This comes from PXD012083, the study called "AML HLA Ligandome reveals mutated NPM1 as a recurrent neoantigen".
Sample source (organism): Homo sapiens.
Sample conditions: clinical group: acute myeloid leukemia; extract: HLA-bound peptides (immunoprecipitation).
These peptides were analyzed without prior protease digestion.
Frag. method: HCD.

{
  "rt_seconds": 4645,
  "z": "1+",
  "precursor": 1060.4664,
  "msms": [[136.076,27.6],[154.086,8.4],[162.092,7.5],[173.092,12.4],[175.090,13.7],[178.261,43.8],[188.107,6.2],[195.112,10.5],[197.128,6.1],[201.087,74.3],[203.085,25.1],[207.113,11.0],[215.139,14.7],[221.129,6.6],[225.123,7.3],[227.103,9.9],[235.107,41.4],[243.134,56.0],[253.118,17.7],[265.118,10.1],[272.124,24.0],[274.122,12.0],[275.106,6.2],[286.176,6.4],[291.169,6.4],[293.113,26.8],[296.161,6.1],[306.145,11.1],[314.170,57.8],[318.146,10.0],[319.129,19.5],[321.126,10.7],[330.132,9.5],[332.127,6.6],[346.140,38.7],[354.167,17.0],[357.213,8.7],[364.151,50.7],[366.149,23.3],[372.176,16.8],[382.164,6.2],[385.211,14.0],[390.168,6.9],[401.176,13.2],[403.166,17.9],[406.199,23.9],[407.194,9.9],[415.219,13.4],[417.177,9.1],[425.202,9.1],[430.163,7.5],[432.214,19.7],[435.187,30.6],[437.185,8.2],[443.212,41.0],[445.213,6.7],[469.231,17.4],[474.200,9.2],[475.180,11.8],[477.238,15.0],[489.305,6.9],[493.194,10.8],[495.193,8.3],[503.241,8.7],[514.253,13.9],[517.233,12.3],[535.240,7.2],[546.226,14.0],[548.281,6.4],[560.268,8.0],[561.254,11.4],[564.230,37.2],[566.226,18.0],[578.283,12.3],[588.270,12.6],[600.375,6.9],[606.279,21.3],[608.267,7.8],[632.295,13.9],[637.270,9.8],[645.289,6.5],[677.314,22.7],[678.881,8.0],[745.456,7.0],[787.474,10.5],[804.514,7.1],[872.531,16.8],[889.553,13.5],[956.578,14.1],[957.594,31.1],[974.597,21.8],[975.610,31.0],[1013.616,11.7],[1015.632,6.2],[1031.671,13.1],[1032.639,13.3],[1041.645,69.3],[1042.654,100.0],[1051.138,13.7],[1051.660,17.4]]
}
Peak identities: 253.118 -> y2 +AY, 201.087 -> b2 +AE, 314.170 -> b3 +I, 443.212 -> b4 +E, 606.279 -> b5 +Y, 677.314 -> b6 +A, 235.107 -> y2-H2O, 366.149 -> y3-H2O, 437.185 -> y4-H2O, 425.202 -> b4-H2O, 588.270 -> b5-H2O, 173.092 -> a2, 286.176 -> a3, 415.219 -> a4, 578.283 -> a5, 136.076 -> Imm-Y
Likeliest peptide: AEIEYAMAY
Confidence: 99%
Modifications: none | Share of listed intensity explained: 23% | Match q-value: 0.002 | Source protein: Myeloid-derived growth factor (MYDGF, Q969H8) | Observed mass: 1059.459 Da